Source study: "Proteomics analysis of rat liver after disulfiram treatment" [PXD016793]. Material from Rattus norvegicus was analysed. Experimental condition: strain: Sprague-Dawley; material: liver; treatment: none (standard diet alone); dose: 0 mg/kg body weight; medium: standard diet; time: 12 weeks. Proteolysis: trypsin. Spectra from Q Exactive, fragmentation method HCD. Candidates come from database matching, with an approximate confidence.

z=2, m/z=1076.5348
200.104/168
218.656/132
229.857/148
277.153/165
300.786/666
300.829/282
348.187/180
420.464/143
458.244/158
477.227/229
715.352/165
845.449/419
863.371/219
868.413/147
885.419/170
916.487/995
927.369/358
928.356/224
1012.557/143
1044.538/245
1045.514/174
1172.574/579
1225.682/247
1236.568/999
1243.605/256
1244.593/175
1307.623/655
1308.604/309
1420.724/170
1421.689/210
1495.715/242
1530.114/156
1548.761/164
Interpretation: KFAQEQIAPLVSTM(+15.99)DENSK
Posterior probability: 0.90
Molecular formula: C92H150N24O33S
Mass error: +1.5 ppm
Bond coverage: 7 of 18
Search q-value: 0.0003
From protein: Short/branched chain specific acyl-CoA dehydrogenase, mitochondrial (Acadsb, P70584)
Position in protein: 70-88
Precursor neutral mass: 2151.055 Da
Fragment assignments: y3 = 348.19 | y4 = 477.23 | y8 = 927.37 | y11 = 1236.57 | y12 = 1307.62 | y13 = 1420.72 | y14 = 1548.76 | b7 = 845.45 | b8 = 916.49 | b11 = 1225.68 | y8-CH4SO = 863.37 | y11-CH4SO = 1172.57 | y12-CH4SO = 1243.61 | b4-NH3 = 458.24 | b6-NH3 = 715.35 | AQ internal = 200.10